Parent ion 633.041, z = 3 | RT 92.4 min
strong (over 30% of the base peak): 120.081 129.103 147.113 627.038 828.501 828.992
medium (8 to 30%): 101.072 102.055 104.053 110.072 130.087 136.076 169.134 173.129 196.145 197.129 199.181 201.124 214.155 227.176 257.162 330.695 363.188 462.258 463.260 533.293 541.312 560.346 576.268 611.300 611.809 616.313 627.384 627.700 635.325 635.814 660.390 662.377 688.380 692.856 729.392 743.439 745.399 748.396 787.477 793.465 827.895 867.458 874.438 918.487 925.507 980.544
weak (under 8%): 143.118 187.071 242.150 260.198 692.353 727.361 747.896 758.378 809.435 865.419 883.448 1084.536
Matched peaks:
mz,ion
101.072,a1
104.053,imm M
129.103,y1-H2O
130.087,y1-NH3
147.113,y1
214.155,a2
242.150,b2
260.198,y2
560.346,y5
627.038,prec-H2O³⁺
660.390,b12-H2O²⁺
743.439,y13²⁺
787.477,y7
828.501,y15²⁺
867.458,b8-NH3
980.544,b9-NH3
ID: QIAVMRGQILNLTQALK
Estimated probability: 90%
Modifications: none | Elemental formula: C83H149N25O23S | Theoretical neutral mass: 1896.0979 Da | Backbone bonds with an ion: 6 of 16 | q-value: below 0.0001 | Precursor neutral mass: 1896.101 Da | Stretches of unproven order: Q1-I2, A3-V4, M5-L10, N11-L12, T13-A15
Probable co-eluting peptide: AERLAFGESLMTHAMTFTAVSEK (4+), giving y3 363.188, y4 462.258, b5 541.312, b6 688.380

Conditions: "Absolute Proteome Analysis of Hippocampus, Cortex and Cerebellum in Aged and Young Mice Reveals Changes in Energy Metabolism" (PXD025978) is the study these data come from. The sample originates from Mus musculus. Conditions of this sample: strain: C57BL/10J; extract: SDS lysate, MED FASP LysC and trypsin digest. Enzyme used for proteolysis: trypsin. For these measurements the instrument was Q Exactive HF and fragmentation was done by HCD.